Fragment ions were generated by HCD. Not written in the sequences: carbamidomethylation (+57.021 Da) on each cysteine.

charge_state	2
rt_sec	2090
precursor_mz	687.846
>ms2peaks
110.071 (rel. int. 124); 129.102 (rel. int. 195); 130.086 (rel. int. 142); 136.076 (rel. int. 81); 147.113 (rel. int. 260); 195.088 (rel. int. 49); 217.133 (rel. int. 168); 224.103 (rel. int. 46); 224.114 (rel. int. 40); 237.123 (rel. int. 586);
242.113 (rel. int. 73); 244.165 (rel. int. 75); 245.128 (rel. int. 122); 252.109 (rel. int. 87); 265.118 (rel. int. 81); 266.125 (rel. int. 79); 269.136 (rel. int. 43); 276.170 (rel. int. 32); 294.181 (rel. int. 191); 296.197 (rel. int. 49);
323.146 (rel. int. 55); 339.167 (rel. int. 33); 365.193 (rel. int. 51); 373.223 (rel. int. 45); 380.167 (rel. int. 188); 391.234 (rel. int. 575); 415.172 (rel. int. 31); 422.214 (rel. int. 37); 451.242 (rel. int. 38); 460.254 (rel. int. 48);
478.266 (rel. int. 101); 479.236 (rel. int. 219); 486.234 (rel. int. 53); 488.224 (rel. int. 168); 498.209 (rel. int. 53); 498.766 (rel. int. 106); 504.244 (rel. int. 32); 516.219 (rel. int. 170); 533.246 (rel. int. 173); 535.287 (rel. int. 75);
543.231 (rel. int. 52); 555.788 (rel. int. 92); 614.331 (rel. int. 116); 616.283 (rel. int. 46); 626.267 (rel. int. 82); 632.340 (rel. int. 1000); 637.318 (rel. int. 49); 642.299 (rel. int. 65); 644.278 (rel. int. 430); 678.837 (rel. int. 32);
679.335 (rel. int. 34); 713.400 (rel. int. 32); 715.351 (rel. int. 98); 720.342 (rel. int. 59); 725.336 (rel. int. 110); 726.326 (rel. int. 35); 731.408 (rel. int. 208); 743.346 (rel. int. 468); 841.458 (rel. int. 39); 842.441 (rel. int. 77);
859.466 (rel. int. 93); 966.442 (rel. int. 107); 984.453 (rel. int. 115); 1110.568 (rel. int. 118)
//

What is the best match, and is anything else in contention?
* TYGGHQVPGSPFK, almost certain, 99%

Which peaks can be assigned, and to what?
mz,ion
110.071,immonium H
129.102,y1-H2O+
130.086,y1-NH3+
136.076,immonium Y
147.113,y1+
195.088,internal GH
217.133,internal PF-CO
224.103,internal PGS-H2O
237.123,a2+
242.113,internal PGS
245.128,internal PF
252.109,internal GGH
265.118,b2+
266.125,internal HQ
276.170,y2-H2O+
294.181,y2+
323.146,internal GHQ
339.167,internal PGSP
365.193,internal HQV
373.223,y3-H2O+
380.167,internal GGHQ
391.234,y3+
415.172,internal YGGH
422.214,internal GHQV
460.254,y4-H2O+
478.266,y4+
486.234,internal PGSPF
488.224,a5+
498.209,b5-H2O+
498.766,y9++
516.219,b5+
535.287,y5+
555.788,y11++
614.331,y6-H2O+
616.283,a6+
626.267,b6-H2O+
632.340,y6+
637.318,y12++
644.278,b6+
678.837,parent-H2O++
679.335,parent-NH3++
713.400,y7-H2O+
715.351,a7+
725.336,b7-H2O+
726.326,b7-NH3+
731.408,y7+
743.346,b7+
841.458,y8-H2O+
842.441,y8-NH3+
859.466,y8+
966.442,b10-H2O+
984.453,b10+
1110.568,y11+

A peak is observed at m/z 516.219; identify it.
Ion b5+ is the peak at m/z 516.219: the first 5 residues (TYGGH), charge 1+.

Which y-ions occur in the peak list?
y1, y2, y3, y4, y5, y6, y7, y8, y9, y11 and y12.